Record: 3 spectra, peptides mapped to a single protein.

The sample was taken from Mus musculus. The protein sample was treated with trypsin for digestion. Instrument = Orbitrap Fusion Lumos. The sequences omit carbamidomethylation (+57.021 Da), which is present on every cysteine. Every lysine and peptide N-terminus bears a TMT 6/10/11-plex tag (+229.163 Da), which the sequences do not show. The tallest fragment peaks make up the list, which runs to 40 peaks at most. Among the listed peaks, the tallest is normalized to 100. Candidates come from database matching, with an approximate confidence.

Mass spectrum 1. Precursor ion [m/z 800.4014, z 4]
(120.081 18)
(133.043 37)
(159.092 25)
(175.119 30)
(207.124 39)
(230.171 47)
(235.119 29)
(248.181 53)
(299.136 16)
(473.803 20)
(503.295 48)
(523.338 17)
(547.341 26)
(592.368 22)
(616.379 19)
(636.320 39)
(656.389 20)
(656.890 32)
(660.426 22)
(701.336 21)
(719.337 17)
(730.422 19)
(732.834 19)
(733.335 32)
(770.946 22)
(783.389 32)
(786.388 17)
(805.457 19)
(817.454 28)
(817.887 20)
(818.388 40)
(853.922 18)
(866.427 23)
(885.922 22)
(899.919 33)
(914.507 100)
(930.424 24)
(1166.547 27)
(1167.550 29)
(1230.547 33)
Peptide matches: {"NYEFM(+15.99)WNPHLGYILTCPSNLGTGLR": "almost certain"}
Fragment matches: immonium F at 120.081, immonium C(cam) at 133.043, immonium W at 159.092, y1 at 175.119, whole tag at 230.171, internal PSN at 299.136, y5 at 503.295, y6 at 616.379, b3 at 636.320, y7 at 730.422, b9++ at 732.834, b9++ isotope at 733.335, b4 at 783.389, y8 at 817.454, b11++ at 817.887, b11++ isotope at 818.388, b5-CH4SO at 866.427, y9 at 914.507, b5 at 930.424, b7-CH4SO at 1166.547, b7-CH4SO isotope at 1167.550, b7 at 1230.547

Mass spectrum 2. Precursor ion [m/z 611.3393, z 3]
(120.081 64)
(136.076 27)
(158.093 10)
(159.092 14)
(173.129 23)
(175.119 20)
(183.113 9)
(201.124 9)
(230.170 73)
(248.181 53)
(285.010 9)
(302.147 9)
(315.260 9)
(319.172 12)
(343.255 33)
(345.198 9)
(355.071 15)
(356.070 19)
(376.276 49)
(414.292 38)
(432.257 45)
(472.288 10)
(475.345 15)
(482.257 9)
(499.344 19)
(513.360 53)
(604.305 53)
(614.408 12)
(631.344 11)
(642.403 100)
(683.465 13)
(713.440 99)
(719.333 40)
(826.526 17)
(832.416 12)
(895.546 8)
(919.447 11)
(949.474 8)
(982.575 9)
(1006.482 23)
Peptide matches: {"LAVEALSSLDGDLSGR": "almost certain"}
Fragment matches: y1-NH3 at 158.093, internal LS-CO at 173.129, y1 at 175.119, internal LS-H2O at 183.113, internal LS at 201.124, whole tag at 230.170, y3-NH3 at 302.147, a1 at 315.260, y3 at 319.172, b1 at 343.255, b2 at 414.292, y4 at 432.257, b3 at 513.360, y6 at 604.305, a4 at 614.408, b4 at 642.403, b5 at 713.440, y7 at 719.333, b6 at 826.526, y8 at 832.416, b7-H2O at 895.546, y9 at 919.447, b8-H2O at 982.575, y10 at 1006.482

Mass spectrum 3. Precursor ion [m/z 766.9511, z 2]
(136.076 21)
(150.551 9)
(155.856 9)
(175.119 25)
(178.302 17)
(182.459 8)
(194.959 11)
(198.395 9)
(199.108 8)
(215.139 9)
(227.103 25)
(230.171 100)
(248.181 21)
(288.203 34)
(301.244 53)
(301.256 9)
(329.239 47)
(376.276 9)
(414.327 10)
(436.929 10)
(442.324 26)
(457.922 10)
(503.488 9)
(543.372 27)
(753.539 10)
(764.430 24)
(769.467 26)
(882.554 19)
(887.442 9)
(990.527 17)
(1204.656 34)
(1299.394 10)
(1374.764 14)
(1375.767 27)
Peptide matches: {"VLTPELYAELR": "almost certain"}
Fragment matches: immonium Y at 136.076, y1 at 175.119, internal TP at 199.108, internal LT at 215.139, internal PE at 227.103, whole tag at 230.171, y2 at 288.203, a1 at 301.244, b1 at 329.239, a2 at 414.327, b2 at 442.324, b3 at 543.372, y6 at 764.430, b5 at 769.467, b6 at 882.554, y8 at 990.527, y10 at 1204.656

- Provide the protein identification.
  Creatine kinase B-type (Ckb, Q04447).

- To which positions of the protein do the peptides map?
  VLTPELYAELR (33-43), LAVEALSSLDGDLSGR (157-172), NYEFMWNPHLGYILTCPSNLGTGLR (268-292).

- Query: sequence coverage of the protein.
  52 of its 381 residues (14%).